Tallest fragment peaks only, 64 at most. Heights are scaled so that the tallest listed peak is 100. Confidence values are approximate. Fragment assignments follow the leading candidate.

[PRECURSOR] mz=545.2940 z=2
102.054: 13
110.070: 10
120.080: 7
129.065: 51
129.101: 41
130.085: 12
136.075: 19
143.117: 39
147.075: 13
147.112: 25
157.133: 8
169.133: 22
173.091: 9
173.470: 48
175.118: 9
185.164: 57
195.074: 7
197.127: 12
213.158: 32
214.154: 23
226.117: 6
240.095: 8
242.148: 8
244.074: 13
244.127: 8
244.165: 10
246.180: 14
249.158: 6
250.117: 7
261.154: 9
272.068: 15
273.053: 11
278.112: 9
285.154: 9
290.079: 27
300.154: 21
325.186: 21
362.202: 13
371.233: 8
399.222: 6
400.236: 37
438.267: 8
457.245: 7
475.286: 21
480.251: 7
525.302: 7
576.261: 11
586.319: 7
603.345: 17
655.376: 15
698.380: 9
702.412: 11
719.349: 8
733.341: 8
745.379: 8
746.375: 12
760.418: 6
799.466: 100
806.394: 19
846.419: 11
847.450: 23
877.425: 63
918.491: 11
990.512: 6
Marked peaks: 147.112 (y1 +K); 261.154 (y2 +N); 719.349 (y6); 806.394 (y7 +S); 877.425 (y8 +A); 990.512 (y9 +L); 213.158 (b2 +VL); 371.233 (b4 +AS); 129.101 (y1-H2O); 130.085 (y1-NH3); 244.127 (y2-NH3); 185.164 (a2); 102.054 (imm. E)
Suggested sequence: VLASSEELNK
P(correct): 99%
Modified residues: none
Molecular formula: C46H80N12O18
Monoisotopic mass: 1088.5714 Da
Matched intensity: 27%
Bond coverage: 6 of 9
Observed mass: 1088.573 Da
Order not fixed by the main ion series: S5-L8

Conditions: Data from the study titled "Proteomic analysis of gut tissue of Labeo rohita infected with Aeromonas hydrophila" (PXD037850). Taxonomy: Labeo rohita. Experimental condition: material: intestine tissue; treatment: vehicle (PBS injection); time: 48 hours post infection. The enzyme used for digestion was trypsin. Fragmentation by HCD; spectra measured on Orbitrap Fusion.